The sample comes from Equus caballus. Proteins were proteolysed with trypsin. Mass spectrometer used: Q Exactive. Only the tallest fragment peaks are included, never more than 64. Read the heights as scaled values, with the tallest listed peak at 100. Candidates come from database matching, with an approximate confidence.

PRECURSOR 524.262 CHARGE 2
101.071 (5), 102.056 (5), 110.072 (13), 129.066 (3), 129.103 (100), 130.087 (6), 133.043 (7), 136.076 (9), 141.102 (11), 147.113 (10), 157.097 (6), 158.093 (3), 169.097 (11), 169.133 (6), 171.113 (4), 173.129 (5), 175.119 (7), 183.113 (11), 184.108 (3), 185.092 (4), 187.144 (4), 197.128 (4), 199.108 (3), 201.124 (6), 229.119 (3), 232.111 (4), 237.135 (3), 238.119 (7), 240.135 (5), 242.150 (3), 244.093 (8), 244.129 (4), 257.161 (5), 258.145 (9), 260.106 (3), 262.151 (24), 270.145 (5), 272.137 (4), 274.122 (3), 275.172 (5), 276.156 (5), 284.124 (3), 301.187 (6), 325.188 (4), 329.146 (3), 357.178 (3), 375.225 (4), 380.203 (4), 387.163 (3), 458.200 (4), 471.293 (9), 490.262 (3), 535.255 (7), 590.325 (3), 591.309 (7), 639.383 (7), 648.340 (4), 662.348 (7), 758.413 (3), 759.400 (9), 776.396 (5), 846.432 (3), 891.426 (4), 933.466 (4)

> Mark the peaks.
y1 +K at 147.113, y2 +E at 276.156, y3 +V at 375.225, y4 +C[Carbamidomethyl] at 535.255, y5 +L at 648.340, y7 +GA at 776.396, y8 +D at 891.426, b1 +[Carbamidomethyl]-V at 157.097, b3 +DG at 329.146, y1-NH3 at 130.087, y2-H2O at 258.145, a1 at 129.103, a2 at 244.129, GAL internal at 242.150, DGA internal at 244.093, DGAL internal at 357.178, imm(E) at 102.056, imm(C(cam)) at 133.043

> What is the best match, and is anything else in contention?
1. [Carbamidomethyl]-VDGALC[Carbamidomethyl]VEK - good, 90%

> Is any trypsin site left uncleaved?
Zero missed sites.